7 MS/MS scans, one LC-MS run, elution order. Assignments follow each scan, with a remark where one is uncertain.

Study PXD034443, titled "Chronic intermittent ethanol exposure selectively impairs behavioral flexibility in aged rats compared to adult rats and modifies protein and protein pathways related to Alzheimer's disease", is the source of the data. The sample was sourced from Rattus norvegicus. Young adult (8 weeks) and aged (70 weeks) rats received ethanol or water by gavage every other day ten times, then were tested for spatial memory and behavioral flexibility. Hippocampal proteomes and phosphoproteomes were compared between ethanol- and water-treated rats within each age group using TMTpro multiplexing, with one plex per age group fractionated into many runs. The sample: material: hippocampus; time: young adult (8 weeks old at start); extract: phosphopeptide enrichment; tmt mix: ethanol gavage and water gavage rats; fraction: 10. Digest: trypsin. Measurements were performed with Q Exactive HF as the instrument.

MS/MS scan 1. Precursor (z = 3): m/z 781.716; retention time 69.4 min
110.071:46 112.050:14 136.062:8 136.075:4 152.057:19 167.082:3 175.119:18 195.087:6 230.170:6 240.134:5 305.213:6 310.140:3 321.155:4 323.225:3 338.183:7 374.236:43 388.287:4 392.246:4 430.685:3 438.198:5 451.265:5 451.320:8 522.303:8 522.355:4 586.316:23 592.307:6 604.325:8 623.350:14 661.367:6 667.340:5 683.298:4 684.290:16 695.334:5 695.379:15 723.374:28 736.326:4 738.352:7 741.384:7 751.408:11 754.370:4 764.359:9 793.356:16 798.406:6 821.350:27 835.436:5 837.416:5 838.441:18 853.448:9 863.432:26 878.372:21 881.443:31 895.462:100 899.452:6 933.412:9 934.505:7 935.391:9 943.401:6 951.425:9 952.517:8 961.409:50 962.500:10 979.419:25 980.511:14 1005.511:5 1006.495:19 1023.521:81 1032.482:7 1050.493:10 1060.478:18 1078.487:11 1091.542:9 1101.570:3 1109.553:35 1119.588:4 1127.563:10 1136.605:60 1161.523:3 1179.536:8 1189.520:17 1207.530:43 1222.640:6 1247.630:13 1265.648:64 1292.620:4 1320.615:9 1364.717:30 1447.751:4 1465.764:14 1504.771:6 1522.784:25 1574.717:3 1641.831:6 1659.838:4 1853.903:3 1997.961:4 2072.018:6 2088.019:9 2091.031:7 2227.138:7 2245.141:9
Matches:
- [TMTpro]-S[Phospho]PN[Deamidated]HGTVELQGSQTALYR, 0.90
Formula: C91[13C]7H157N26[15N]2O36P; Protein match: Plakophilin 4 (Pkp4, F1M2K6); Protein positions: 382-399
Fragment assignments: imm. H at 110.071, imm. Y at 136.075, y1 at 175.119, internal-HG at 195.087, intact tag at 305.213, y2-NH3 at 321.155, y2 at 338.183, b5-H2O^2 at 430.685, y3 at 451.265, y4 at 522.303, b3-H3PO4 at 586.316, y5 at 623.350, b3 at 684.290, b4-H3PO4 at 723.374, y6 at 751.408, a4 at 793.356, b4 at 821.350, y7 at 838.441, b5 at 878.372, b6-H3PO4 at 881.443, y8 at 895.462, a6 at 951.425, b6-H2O at 961.409, b6 at 979.419, b7-H3PO4 at 980.511, y9-H2O at 1005.511, y9-NH3 at 1006.495, y9 at 1023.521, a7 at 1050.493, b7-H2O at 1060.478, b7 at 1078.487, b8-H3PO4 at 1109.553, y10-NH3 at 1119.588, y10 at 1136.605, a8 at 1179.536, b8-H2O at 1189.520, b8 at 1207.530, b9-H3PO4 at 1222.640, y11-H2O at 1247.630, y11 at 1265.648, a9 at 1292.620, b9 at 1320.615, y12 at 1364.717, y13-H2O at 1447.751, y13 at 1465.764, y14-H2O at 1504.771, y14 at 1522.784, b12-H2O at 1574.717, y15-H2O at 1641.831, y15 at 1659.838, y17-H2O at 1853.903

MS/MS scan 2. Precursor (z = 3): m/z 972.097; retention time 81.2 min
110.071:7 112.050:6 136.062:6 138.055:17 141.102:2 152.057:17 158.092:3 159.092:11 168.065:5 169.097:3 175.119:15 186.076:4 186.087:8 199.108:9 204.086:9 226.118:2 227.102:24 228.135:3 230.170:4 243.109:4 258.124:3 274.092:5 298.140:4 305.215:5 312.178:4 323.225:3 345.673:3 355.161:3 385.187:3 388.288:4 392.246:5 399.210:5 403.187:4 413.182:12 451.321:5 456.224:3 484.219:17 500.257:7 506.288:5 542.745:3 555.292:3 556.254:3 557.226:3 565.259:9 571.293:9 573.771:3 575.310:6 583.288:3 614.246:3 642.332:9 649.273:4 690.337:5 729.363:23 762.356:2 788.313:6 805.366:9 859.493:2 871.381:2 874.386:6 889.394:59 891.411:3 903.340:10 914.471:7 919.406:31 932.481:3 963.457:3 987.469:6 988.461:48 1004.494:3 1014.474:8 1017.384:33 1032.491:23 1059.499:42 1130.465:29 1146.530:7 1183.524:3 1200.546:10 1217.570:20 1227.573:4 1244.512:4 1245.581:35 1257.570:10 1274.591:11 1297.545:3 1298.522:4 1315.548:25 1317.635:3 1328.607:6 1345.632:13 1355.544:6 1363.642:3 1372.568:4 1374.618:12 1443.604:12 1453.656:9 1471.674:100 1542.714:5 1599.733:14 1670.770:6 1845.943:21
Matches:
- [TMTpro]-SNS[Phospho]DN[Deamidated]NLNAGAPEWAVC[Carbamidomethyl]SAATSHR, 0.90
Formula: C110[13C]7H182N35[15N]2O46PS; Protein match: SH3 and multiple ankyrin repeat domains protein 2 (Shank2, Q9QX74); Protein positions: 41-64
Fragment assignments: imm. H at 110.071, internal-AP-CO at 141.102, y1-NH3 at 158.092, imm. W at 159.092, internal-AP at 169.097, y1 at 175.119, internal-NA at 186.087, internal-PE-CO at 199.108, internal-GAP at 226.118, internal-PE at 227.102, internal-NL at 228.135, internal-NAG at 243.109, internal-WA at 258.124, internal-APE at 298.140, intact tag at 305.215, y2 at 312.178, internal-GAPE at 355.161, b1 at 392.246, y3 at 399.210, internal-PEW at 413.182, internal-APEW at 484.219, y4 at 500.257, b2 at 506.288, y5 at 571.293, b3-H3PO4 at 575.310, internal-PEWAV at 583.288, y6 at 642.332, b4-H3PO4 at 690.337, y7 at 729.363, b4 at 788.313, b5-H3PO4 at 805.366, y8-H2O at 871.381, y8 at 889.394, b5 at 903.340, b6-H3PO4 at 919.406, y9 at 988.461, b6 at 1017.384, b7-H3PO4 at 1032.491, y10 at 1059.499, b7 at 1130.465, b8-H3PO4 at 1146.530, b9-H3PO4 at 1217.570, y11-H2O at 1227.573, b8 at 1244.512, y11 at 1245.581, b10-H3PO4 at 1274.591, b9-H2O at 1297.545, b9-NH3 at 1298.522, b9 at 1315.548, b11-H3PO4 at 1345.632, b10-NH3 at 1355.544, b10 at 1372.568, y12 at 1374.618, b11 at 1443.604, y13-H2O at 1453.656, y13 at 1471.674, y14 at 1542.714, y15 at 1599.733, y16 at 1670.770

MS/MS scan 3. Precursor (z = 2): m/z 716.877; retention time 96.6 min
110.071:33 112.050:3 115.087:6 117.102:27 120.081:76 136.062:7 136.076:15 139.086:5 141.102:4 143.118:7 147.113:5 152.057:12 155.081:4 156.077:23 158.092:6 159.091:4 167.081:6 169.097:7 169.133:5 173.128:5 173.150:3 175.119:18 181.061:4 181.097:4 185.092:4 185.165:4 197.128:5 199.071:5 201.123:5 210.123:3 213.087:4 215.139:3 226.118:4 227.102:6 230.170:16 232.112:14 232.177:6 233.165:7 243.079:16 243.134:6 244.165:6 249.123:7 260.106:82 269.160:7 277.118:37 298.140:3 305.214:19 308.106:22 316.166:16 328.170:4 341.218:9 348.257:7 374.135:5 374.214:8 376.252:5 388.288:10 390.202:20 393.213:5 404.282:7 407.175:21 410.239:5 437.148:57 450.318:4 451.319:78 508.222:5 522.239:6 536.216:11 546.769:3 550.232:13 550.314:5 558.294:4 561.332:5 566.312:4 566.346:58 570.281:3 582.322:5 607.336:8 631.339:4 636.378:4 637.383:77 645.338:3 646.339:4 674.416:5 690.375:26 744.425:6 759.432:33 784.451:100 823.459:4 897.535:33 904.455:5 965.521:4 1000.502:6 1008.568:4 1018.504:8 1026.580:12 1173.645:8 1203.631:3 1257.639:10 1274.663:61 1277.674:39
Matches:
- VC[Carbamidomethyl]FELFADK[TMTpro], 0.99
Formula: C60[13C]7H102N12[15N]2O18S
Fragment assignments: imm. F at 120.081, internal-EL-CO at 215.139, a2 at 232.112, internal-EL at 243.134, internal-FE-CO at 249.123, b2 at 260.106, internal-FE at 277.118, intact tag at 305.214, internal-C[Carbamidomethyl]F at 308.106, internal-FEL at 390.202, b3 at 407.175, internal-C[Carbamidomethyl]FE at 437.148, y1 at 451.319, a4 at 508.222, b4 at 536.216, internal-C[Carbamidomethyl]FEL at 550.232, y2 at 566.346, y3 at 637.383, y4 at 784.451, y5 at 897.535, y6-H2O at 1008.568, y6 at 1026.580, y7 at 1173.645

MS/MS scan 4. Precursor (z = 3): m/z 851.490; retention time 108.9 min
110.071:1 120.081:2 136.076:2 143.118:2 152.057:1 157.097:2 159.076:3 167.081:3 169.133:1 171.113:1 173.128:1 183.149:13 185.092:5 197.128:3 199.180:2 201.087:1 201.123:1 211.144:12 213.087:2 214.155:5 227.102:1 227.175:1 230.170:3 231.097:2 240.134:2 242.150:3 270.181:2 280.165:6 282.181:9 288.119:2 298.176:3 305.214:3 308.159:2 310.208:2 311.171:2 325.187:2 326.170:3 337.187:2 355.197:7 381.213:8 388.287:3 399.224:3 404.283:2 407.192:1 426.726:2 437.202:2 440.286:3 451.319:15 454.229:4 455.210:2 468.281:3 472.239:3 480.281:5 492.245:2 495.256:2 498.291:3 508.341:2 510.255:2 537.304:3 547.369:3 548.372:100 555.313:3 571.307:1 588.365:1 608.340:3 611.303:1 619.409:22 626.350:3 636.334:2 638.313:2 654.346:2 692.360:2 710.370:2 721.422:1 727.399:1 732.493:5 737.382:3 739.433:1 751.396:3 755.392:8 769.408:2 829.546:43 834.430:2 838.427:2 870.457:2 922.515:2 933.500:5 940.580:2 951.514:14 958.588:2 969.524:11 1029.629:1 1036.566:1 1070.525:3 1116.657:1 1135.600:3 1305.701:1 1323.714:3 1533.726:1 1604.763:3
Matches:
- QITEPSITVPSIGLSAEPLAPK[TMTpro], 0.99
Formula: C109[13C]7H195N25[15N]2O36; Protein match: Microtubule-associated protein 2 (Map2, P15146); Protein positions: 239-260
Fragment assignments: internal-IG-CO at 143.118, internal-PS-CO at 157.097, internal-SA at 159.076, internal-PS-H2O at 167.081, internal-VP-CO at 169.133, internal-IG at 171.113, internal-SI-CO at 173.128, internal-PL-CO at 183.149, internal-PS at 185.092, internal-VP at 197.128, internal-AE at 201.087, internal-SI at 201.123, internal-PL at 211.144, internal-TE-H2O at 213.087, a2 at 214.155, internal-EP at 227.102, internal-TE at 231.097, b2 at 242.150, internal-PSI-H2O at 280.165, internal-PLA at 282.181, internal-SAE at 288.119, internal-PSI at 298.176, intact tag at 305.214, y3^2 at 310.208, b3-H2O at 325.187, b3-NH3 at 326.170, internal-PSIG at 355.197, internal-PSIT at 399.224, y1 at 451.319, b4-H2O at 454.229, b4-NH3 at 455.210, internal-PSIGL at 468.281, b4 at 472.239, internal-PSITV at 498.291, y2 at 548.372, internal-PSIGLS at 555.313, y3 at 619.409, b6-H2O at 638.313, y4 at 732.493, b7-H2O at 751.396, b7 at 769.408, y5 at 829.546, b8 at 870.457, y6-H2O at 940.580, b9-H2O at 951.514, y6 at 958.588, b9 at 969.524, y7 at 1029.629, y8 at 1116.657, b11-H2O at 1135.600, b13-H2O at 1305.701, b13 at 1323.714

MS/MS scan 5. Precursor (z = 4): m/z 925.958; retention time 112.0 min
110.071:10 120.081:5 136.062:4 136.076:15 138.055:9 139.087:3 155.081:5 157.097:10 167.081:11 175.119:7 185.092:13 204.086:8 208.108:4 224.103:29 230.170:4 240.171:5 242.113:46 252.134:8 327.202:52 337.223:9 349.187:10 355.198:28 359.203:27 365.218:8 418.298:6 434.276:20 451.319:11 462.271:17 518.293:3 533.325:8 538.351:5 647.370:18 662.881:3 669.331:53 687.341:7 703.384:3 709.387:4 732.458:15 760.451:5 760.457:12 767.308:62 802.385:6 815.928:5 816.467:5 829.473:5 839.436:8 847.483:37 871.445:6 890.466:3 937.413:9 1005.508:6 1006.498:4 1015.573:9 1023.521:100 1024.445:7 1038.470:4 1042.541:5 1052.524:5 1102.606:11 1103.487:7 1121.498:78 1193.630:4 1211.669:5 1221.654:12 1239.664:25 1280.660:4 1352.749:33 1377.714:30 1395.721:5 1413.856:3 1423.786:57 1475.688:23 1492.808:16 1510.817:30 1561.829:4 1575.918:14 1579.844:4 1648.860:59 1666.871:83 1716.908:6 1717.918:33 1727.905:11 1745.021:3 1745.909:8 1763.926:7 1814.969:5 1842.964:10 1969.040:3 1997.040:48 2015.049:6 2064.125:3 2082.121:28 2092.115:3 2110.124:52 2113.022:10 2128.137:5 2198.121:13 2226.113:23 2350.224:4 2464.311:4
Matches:
- [TMTpro]-LN[Deamidated]NLS[Phospho]PASHLASSSPPPGLPSGLPSGLPS[Phospho]GSPSR, 0.90
Formula: C148[13C]7H253N41[15N]2O57P2
Fragment assignments: imm. H at 110.071, internal-PG at 155.081, internal-SP-CO at 157.097, internal-SP-H2O at 167.081, y1 at 175.119, internal-SP at 185.092, internal-PSG-H2O at 224.103, internal-PSG at 242.113, y5^2 at 252.134, internal-PPPG at 349.187, internal-GLPS at 355.198, y3 at 359.203, internal-PPGL at 365.218, b1 at 418.298, internal-PPPGL at 462.271, b2 at 533.325, b3 at 647.370, y7-H3PO4 at 669.331, a4 at 732.458, b4 at 760.451, y7 at 767.308, b5-H3PO4 at 829.473, y9-H3PO4 at 839.436, y9 at 937.413, b6-H2O at 1006.498, y11-H3PO4 at 1023.521, y10 at 1024.445, y11-H2O at 1103.487, y11 at 1121.498, y13-H3PO4 at 1193.630, b9-H3PO4 at 1221.654, y14-H3PO4 at 1280.660, y15-H3PO4 at 1377.714, y15 at 1475.688, b12-H3PO4 at 1492.808, b13-H3PO4 at 1579.844, b14-H3PO4 at 1666.871, b15-H3PO4 at 1763.926, b18-H3PO4 at 2015.049, b18 at 2113.022, b19-H3PO4 at 2128.137, a19 at 2198.121, b19 at 2226.113

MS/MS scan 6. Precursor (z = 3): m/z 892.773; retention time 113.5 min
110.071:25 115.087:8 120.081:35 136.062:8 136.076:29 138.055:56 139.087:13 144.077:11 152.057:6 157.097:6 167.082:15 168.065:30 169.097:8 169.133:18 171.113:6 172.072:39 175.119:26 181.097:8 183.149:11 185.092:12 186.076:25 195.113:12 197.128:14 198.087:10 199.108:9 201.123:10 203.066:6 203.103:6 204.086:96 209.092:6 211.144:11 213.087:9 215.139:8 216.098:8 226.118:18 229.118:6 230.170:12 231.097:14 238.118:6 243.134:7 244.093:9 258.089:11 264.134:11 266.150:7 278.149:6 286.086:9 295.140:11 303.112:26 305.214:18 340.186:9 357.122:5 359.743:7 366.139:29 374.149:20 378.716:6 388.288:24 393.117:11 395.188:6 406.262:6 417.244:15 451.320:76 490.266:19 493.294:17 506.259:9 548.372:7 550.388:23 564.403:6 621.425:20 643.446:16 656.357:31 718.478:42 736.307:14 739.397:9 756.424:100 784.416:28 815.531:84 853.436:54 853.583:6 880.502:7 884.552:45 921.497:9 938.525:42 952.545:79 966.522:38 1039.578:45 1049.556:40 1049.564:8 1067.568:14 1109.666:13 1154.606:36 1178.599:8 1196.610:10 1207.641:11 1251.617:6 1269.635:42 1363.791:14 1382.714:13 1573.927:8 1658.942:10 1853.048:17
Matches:
- [TMTpro]-TSYQS[Phospho]LTELN[Deamidated]DSPVPLELER, 0.90
Formula: C107[13C]7H184N25[15N]2O44P; Protein match: Syntaxin binding protein 5L (Stxbp5l, D3ZU84); Protein positions: 723-742
Fragment assignments: imm. Y at 136.076, y1 at 175.119, intact tag at 305.214, internal-PLE at 340.186, y6^2 at 378.716, b1 at 406.262, y3 at 417.244, b2 at 493.294, b3 at 656.357, y6-NH3 at 739.397, y6 at 756.424, b4 at 784.416, b5-H3PO4 at 853.436, y8 at 952.545, b6-H3PO4 at 966.522, y9 at 1039.578, b7-H3PO4 at 1067.568, y10 at 1154.606, b8-H3PO4 at 1196.610, y11-H2O at 1251.617, y11 at 1269.635, y12 at 1382.714

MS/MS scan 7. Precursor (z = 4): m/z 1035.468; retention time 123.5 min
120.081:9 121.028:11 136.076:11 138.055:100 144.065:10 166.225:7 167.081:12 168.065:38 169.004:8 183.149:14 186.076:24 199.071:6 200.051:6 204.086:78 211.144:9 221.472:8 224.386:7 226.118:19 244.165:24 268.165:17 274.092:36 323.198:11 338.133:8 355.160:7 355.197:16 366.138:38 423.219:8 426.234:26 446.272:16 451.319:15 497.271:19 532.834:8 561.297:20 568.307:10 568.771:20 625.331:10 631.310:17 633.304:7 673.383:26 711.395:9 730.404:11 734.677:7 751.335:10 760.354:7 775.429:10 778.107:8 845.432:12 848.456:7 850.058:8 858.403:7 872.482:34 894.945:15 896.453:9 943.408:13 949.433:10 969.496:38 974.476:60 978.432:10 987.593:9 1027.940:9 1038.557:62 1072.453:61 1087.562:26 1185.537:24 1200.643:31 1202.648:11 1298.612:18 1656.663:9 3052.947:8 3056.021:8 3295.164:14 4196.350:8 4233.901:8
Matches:
- [TMTpro]-EGS[Phospho]LGDELLPLGYAEPEPQEGAS[Phospho]AGAPS[Phospho]PTLDLASR, 0.70
- [TMTpro]-EGS[Phospho]LGDELLPLGY[Phospho]AEPEPQEGASAGAPS[Phospho]PTLDLASR, 0.15
Same sequence; the site is what is uncertain.
Protein match: Potassium channel tetramerization domain containing 12 (Kctd12, A0A8I5Y7I2); Protein positions: 151-186
Fragment assignments, taking the likeliest candidate: imm. Y at 136.076, internal-GAP at 226.118, internal-PLG at 268.165, internal-EPQ at 355.160, y4 at 446.272, y5 at 561.297, y10^2 at 568.771, internal-PLGYAE at 631.310, b4-H3PO4 at 673.383, b5-H3PO4 at 730.404, y7 at 775.429, b6-H3PO4 at 845.432, y8 at 872.482, b6 at 943.408, b7-H3PO4 at 974.476, y10-H3PO4 at 1038.557, b7 at 1072.453, b8-H3PO4 at 1087.562, b8 at 1185.537, b9-H3PO4 at 1200.643, b9 at 1298.612